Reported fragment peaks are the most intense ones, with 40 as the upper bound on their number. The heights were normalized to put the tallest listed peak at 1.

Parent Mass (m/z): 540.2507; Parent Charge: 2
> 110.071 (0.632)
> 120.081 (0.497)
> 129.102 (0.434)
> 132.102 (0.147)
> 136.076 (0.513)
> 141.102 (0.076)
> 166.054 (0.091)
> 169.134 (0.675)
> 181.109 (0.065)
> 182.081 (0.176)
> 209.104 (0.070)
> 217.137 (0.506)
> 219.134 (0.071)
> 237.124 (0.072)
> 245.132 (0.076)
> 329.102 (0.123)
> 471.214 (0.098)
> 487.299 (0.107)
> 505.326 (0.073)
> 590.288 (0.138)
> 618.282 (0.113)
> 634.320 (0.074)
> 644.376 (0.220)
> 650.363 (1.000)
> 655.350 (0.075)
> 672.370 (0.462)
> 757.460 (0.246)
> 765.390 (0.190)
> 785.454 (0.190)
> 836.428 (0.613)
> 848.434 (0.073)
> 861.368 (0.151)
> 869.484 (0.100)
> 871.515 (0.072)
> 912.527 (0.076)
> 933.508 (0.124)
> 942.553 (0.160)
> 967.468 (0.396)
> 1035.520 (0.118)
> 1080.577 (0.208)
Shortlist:
* RPCGGFQDSL: 90%
Modified residues: none
Formula: C45H70N14O15S
Mass error: +0.2 ppm
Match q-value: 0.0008
Protein: 5' exonuclease Apollo (DCLRE1B, Q9H816)
Observed mass: 1078.487 Da
Marked peaks: {"imm. F": 120.081, "y1": 132.102, "y2": 219.134, "b5": 471.214, "a6": 590.288, "b6": 618.282, "b8": 861.368}
Likely interfering peptide: IMADIRAQY (2+, m/z 540.78): y1 182.081, b2 245.132, y5 650.363, y6 765.390, y7 836.428, y8 967.468

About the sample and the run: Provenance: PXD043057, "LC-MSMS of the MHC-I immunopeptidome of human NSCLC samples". Sample: Homo sapiens. Sample conditions: material: lung tumor tissue; clinical group: non-small cell lung carcinoma; extract: MHC class I immunoprecipitation (W6/32), eluted peptides. Protease: none. Acquisition was done on orbitrap.